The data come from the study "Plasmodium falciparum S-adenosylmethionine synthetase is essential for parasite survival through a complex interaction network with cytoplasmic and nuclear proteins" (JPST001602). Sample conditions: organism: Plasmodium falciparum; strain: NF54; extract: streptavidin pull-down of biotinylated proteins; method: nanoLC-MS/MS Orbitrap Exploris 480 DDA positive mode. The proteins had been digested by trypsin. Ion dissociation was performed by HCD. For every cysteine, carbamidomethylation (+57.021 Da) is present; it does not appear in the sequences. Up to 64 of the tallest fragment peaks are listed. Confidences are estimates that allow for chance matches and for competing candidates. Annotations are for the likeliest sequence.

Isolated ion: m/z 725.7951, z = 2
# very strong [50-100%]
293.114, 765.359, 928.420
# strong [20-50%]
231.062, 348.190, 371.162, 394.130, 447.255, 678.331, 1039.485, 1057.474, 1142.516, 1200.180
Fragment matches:
928.420,y_8
765.359,y_7
293.114,internal YE
231.062,b_2
1057.474,y_9
348.190,y_3
394.130,b_3
678.331,y_6
447.255,y_4
Likeliest peptide: DDYEYSACVNSK
Probability: 0.99
Theoretical neutral mass: 1449.5718 Da
Matched intensity: 80%
Bonds covered: 7 of 11
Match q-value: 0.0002
Order not shown by the fragments: A7-C8, N10-K12